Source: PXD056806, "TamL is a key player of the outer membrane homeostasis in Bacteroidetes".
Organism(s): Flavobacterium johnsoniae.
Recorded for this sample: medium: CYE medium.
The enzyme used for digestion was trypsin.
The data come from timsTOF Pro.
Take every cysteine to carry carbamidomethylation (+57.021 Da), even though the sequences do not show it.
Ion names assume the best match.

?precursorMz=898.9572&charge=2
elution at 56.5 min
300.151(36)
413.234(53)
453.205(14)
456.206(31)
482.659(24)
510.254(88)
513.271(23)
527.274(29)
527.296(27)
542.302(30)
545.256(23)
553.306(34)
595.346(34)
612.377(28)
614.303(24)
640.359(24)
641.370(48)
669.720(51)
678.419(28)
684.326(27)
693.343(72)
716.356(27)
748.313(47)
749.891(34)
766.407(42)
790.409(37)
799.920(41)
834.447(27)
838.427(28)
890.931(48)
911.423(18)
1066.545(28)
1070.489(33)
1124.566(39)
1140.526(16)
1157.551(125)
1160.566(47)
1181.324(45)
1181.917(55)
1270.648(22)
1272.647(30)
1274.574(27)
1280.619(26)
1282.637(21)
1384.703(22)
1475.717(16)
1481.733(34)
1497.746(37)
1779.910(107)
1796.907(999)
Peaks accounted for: y10 at 1157.551, b5-17 at 510.254, b4 at 413.234, y14-17(2+) at 790.409, y13 at 1497.746, b3 at 300.151, y9 at 1070.489, b5 at 527.274, b8-18 at 838.427, b10-17 at 1066.545, y12-17(2+) at 684.326, b6 at 640.359, y11 at 1270.648, b12-17 at 1282.637, y10-17 at 1140.526, internal SEHV at 453.205
What it could be: {"AEVLNISENISEHVDK": "very likely"}
Modifications: none
Formula: C76H125N21O29
Precursor error: +2.6 ppm
Explained intensity: 22%
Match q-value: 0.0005
Precursor neutral mass: 1795.900 Da